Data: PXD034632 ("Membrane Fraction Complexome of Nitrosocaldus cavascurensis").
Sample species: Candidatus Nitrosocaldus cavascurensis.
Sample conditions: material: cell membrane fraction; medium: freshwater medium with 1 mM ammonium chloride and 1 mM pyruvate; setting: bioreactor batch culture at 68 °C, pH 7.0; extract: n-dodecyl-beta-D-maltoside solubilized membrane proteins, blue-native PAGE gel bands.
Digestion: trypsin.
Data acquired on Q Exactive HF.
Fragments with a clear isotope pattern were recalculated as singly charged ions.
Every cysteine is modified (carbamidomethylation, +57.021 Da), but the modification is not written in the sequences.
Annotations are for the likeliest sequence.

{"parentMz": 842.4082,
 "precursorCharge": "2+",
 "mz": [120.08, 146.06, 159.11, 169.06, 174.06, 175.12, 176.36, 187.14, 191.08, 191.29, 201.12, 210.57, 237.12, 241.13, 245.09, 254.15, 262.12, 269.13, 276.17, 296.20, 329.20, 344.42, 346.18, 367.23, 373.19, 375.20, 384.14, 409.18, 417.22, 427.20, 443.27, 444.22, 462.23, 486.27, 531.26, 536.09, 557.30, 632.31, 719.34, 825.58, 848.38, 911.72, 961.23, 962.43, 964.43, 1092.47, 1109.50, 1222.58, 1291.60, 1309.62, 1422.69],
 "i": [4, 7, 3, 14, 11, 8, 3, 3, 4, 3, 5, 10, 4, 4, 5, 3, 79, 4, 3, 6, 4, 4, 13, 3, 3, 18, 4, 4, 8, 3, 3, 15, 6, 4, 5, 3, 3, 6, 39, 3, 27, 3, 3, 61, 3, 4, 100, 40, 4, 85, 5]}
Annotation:
* 120.08 = immonium F
* 175.12 = y1
* 201.12 = internal-IS
* 262.12 = b2
* 346.18 = y3
* 375.20 = b3
* 417.22 = y4
* 444.22 = b4-H2O
* 462.23 = b4
* 531.26 = y5
* 557.30 = b5-H2O
* 632.31 = y6
* 719.34 = y7
* 848.38 = y8
* 962.43 = y9
* 1092.47 = y10-NH3
* 1109.50 = y10
* 1222.58 = y11
* 1291.60 = y12-H2O
* 1309.62 = y12
* 1422.69 = y13
Peptide call: AW[Trp->Kynurenin]ISLFNESTNAGNR
How sure: very likely
Chemical formula: C72H110N22O25; Calculated mass: 1682.8012 Da; Error: +0.4 ppm; Cleavages seen: 12 of 14; Protein's organism: Candidatus Nitrosocaldus; Precursor neutral mass: 1682.802 Da; Residues whose order the peaks leave open: A1-W2, G13-N14